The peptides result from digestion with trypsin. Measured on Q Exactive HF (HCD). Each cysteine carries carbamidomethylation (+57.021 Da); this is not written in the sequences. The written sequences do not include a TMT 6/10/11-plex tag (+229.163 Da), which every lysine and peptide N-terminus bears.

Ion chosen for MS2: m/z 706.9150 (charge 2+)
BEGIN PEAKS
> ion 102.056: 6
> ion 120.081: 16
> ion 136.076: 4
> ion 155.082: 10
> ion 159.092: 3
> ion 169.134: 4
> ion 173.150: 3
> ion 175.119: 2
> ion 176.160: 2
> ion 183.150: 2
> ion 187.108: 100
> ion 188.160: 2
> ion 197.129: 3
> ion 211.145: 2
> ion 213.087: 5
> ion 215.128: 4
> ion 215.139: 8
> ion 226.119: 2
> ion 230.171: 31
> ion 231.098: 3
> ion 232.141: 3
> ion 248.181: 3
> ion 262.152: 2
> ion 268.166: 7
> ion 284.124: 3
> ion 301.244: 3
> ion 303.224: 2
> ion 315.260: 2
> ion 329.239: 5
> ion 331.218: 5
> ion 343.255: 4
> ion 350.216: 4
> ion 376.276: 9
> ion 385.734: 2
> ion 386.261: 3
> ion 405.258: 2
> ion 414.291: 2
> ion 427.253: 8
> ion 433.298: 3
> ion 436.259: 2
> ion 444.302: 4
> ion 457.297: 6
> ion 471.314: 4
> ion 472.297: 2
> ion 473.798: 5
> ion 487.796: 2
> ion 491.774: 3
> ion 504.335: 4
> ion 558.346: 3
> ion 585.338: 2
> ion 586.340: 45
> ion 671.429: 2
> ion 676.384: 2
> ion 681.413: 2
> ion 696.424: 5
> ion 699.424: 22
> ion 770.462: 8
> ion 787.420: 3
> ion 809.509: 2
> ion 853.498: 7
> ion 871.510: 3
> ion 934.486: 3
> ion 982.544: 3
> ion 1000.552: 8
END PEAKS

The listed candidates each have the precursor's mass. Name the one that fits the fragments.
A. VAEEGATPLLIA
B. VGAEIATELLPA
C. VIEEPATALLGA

Answer: B
Matches among the b and y ions: 1 for A, 9 for B and 1 for C.

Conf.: very strong, 99%
Fragment annotation: y2 at 187.108, b4 at 586.340, intact tag at 230.171, b5 at 699.424, b6 at 770.462, b8 at 1000.552, b7-H2O at 853.498, b3 at 457.297, immonium E at 102.056, TE-H2O internal at 213.087, b1 at 329.239, a4 at 558.346, a1 at 301.244, b2 at 386.261, b8-H2O at 982.544, TE internal at 231.098, b7 at 871.510, LP-CO internal at 183.150, a5 at 671.429, b5-H2O at 681.413, LP internal at 211.145